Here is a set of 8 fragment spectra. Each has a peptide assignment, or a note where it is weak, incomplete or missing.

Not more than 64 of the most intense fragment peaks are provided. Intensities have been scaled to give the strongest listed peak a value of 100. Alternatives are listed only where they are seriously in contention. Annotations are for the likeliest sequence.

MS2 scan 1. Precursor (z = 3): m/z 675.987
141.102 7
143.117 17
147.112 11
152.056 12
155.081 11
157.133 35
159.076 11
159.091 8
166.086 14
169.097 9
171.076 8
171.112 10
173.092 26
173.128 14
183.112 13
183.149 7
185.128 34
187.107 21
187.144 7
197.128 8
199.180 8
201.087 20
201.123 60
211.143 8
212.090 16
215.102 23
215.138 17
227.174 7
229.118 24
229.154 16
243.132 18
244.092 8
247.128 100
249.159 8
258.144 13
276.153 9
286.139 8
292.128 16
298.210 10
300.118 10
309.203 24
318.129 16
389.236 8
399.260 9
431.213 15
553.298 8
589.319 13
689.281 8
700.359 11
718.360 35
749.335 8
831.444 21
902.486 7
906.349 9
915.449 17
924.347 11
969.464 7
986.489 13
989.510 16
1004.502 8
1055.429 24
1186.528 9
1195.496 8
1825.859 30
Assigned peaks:
- 147.112: y1 +K
- 276.153: y2 +E
- 389.236: y3 +L
- 589.319: y5 +AE
- 718.360: y6 +E
- 831.444: y7 +I
- 902.486: y8 +A
- 989.510: y9 +S
- 1825.859: y16
- 201.087: b2 +AE
- 924.347: b8
- 1195.496: b11 +LSA
- 258.144: y2-H2O
- 700.359: y6-H2O
- 906.349: b8-H2O
- 173.092: a2
Possible sequences: {"AEDQELESLSAIEAELEK + a sodium ion in place of a proton (+21.982 Da) (site open)": "highly likely, 90%"}

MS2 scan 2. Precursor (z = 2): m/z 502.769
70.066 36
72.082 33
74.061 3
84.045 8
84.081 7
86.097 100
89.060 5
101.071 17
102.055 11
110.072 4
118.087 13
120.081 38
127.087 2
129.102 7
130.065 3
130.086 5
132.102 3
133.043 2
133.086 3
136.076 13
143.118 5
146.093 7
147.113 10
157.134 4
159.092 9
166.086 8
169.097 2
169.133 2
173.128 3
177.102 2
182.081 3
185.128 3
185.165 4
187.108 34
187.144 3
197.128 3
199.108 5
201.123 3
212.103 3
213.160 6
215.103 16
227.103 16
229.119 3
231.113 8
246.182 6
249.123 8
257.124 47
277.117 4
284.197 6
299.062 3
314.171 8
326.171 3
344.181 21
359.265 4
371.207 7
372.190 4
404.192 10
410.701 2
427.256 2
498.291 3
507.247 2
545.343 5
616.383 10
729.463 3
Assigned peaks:
- 118.087: y1 +V
- 344.181: y3 +PE
- 507.247: y4 +Y
- 215.103: b2 +DV
- 314.171: b3 +V
- 427.256: b4 +L
- 498.291: b5 +A
- 229.119: y2-H2O
- 326.171: y3-H2O
- 187.108: a2
- 157.134: int(LA-CO)
- 185.128: int(LA)
- 185.165: int(VL-CO)
- 199.108: int(PE-CO)
- 213.160: int(VL)
- 227.103: int(PE)
- 284.197: int(VLA)
- 70.066: imm. P
- 72.082: imm. V
- 84.045: imm. E-H2O
- 86.097: imm. L/I
- 102.055: imm. E
- 136.076: imm. Y
Possible sequences: {"DVVLAYPEV": "more likely than not, 75%"}

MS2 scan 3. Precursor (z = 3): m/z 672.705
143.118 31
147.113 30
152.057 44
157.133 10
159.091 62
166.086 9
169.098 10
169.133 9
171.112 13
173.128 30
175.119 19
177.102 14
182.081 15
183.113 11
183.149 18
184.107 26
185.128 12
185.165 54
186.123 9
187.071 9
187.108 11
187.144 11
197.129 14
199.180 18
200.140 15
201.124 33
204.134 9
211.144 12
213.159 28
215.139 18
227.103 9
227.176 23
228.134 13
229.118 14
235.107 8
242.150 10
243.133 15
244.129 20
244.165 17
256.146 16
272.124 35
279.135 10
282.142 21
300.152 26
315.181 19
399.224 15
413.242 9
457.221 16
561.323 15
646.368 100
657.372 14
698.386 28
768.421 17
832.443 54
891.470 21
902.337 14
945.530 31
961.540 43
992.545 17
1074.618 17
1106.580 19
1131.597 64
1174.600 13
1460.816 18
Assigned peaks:
- 147.113: y1 +K
- 561.323: y5
- 698.386: y6 +H
- 1460.816: y13
- 457.221: b3 +[+57.0215]-VWN
- 992.545: b8
- 1106.580: b9 +N
- 244.129: y2-H2O
- 315.181: a2
- 159.091: imm. W
Possible sequences: {"[+57.0215]-VWNVHSVLNVLHSLVDK": "less likely, 35%"}

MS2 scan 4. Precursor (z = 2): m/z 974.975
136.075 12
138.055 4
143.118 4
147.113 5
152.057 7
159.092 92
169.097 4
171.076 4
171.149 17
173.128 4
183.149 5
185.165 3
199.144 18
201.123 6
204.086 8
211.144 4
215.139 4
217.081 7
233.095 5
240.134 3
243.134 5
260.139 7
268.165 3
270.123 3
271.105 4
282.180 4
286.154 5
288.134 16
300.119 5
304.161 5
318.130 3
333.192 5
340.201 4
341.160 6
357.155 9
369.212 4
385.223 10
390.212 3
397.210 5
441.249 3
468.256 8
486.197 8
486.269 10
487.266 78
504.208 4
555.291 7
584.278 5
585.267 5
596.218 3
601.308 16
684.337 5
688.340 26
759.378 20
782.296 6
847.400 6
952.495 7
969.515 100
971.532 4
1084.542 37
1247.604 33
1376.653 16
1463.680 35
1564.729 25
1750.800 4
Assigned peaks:
- 147.113: y1 +K
- 333.192: y2 +W
- 390.212: y3 +G
- 487.266: y4 +P
- 601.308: y5 +N
- 688.340: y6 +S
- 759.378: y7 +A
- 969.515: y9 +PL
- 1084.542: y10 +D
- 1247.604: y11 +Y
- 1376.653: y12 +E
- 1463.680: y13 +S
- 1564.729: y14 +T
- 1750.800: y15 +W
- 199.144: b2 +VV
- 385.223: b3 +W
- 486.269: b4 +T
- 584.278: y5-NH3
- 952.495: y9-NH3
- 468.256: b4-H2O
- 555.291: b5-H2O
- 684.337: b6-H2O
- 847.400: b7-H2O
- 171.149: a2
- 183.149: int(PL-CO)
- 211.144: int(PL)
- 217.081: int(SE)
- 260.139: int(WT-CO)
- 270.123: int(WT-H2O)
- 282.180: int(PLA)
- 286.154: int(VW)
- 288.134: int(WT)
- 300.119: int(TSE-H2O)
- 318.130: int(TSE)
- 341.160: int(PGW)
- 369.212: int(PLAS)
- 397.210: int(DPLA)
- 504.208: int(WTSE)
- 136.075: imm. Y
- 159.092: imm. W
Possible sequences: {"VVWTSEYDPLASNPGWK": "almost certain, 99%"}
Formula: C91H129N21O27
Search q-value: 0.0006

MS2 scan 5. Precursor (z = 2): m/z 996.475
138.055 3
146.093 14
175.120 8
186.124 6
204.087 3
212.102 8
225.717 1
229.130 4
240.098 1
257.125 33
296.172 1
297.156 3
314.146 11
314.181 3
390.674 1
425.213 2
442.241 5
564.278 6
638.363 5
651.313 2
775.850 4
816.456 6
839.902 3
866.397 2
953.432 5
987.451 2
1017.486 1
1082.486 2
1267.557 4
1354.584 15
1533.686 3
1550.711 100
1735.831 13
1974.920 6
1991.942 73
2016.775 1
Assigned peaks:
- 175.120: y1 +R
- 564.278: y4 +PYE
- 651.313: y5 +S
- 866.397: y7 +SQ
- 953.432: y8 +S
- 1082.486: y9 +E
- 1267.557: y11 +GQ
- 1354.584: y12 +S
- 1550.711: y14 +PV
- 775.850: y14(2+)
- 839.902: y15(2+) +K
- 1735.831: y16 +G
- 257.125: b2 +[+57.0215]-AQ
- 314.146: b3 +G
- 442.241: b4 +K
- 638.363: b6 +PV
- 1533.686: y14-NH3
- 240.098: b2-NH3
- 425.213: b4-NH3
- 229.130: a2
- 1991.942: precursor
- 186.124: int(GK)
- 314.181: int(QGK)
Possible sequences: {"[+57.0215]-AQGKPVSGQESSQSPYER": "more likely than not, 65%"}

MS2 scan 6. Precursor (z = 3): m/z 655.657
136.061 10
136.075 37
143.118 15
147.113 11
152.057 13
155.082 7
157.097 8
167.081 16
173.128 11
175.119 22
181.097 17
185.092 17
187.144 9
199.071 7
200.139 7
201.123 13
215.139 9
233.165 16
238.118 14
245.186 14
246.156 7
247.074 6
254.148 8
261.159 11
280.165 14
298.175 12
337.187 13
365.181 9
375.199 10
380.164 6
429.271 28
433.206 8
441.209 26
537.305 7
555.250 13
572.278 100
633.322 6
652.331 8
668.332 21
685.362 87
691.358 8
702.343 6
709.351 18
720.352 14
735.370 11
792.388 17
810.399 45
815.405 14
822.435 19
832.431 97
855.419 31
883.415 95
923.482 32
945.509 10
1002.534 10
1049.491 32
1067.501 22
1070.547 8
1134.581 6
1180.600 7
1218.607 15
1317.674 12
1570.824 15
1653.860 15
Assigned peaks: none made
Possible sequences: unidentified

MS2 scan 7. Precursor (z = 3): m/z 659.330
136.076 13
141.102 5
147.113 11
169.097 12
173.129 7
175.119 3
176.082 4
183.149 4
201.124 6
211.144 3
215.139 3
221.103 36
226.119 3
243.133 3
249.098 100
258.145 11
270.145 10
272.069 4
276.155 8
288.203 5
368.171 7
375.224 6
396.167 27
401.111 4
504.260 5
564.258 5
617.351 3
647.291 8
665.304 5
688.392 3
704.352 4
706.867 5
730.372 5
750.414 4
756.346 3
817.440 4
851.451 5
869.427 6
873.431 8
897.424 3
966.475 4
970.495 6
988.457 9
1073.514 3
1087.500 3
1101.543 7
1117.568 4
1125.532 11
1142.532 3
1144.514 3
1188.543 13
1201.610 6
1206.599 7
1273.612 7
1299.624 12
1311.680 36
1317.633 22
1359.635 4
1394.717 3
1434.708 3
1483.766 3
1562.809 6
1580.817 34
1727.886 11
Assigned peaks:
- 147.113: y1 +K
- 276.155: y2 +E
- 1727.886: y13
- 1273.612: b10
- 258.145: y2-H2O
- 1142.532: b9-H2O
- 136.076: imm. Y
Possible sequences: {"FTKDRYDSFIE[+57.0215]LQEK": "less likely, 20%", "[+57.0215]-FTKDRYDSFIELQEK": "less likely, 15%"}

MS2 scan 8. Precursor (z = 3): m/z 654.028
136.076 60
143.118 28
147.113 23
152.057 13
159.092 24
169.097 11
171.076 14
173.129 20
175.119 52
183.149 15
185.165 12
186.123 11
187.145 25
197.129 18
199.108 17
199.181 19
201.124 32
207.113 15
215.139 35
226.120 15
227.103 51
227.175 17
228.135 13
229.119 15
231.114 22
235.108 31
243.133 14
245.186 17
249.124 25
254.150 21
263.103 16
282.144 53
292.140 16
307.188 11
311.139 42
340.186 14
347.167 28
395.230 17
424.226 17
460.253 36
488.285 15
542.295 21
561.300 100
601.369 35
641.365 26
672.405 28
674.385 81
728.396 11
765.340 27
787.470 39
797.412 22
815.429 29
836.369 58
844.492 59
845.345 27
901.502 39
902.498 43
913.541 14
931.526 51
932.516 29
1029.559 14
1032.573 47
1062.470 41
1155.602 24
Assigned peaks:
- 175.119: y1 +R
- 347.167: y3 +GD
- 460.253: y4 +I
- 561.300: y5 +T
- 674.385: y6 +L
- 787.470: y7 +L
- 844.492: y8 +G
- 931.526: y9 +S
- 1032.573: y10 +T
- 542.295: b5
- 641.365: b6 +V
- 728.396: b7 +S
- 815.429: b8 +S
- 1029.559: b10 +LT
- 797.412: b8-H2O
- 1155.602: b12-H2O
Possible sequences: {"[+57.0215]-AGKDLVSSLTSGLLTIGDR": "less likely, 35%", "AGK[+57.0215]DLVSSLTSGLLTIGDR": "less likely, 15%", "AGKD[+57.0215]LVSSLTSGLLTIGDR": "less likely, 15%"}

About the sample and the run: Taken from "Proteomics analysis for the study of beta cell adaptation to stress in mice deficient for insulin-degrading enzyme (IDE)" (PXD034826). The sample analysed here came from Mus musculus. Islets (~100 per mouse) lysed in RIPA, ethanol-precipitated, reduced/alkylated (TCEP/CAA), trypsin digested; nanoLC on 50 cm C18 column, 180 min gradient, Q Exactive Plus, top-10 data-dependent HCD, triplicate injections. Proteolysis: trypsin. These are deconvoluted peaks, so an ion of higher charge, the precursor included, can appear at its 1+ m/z.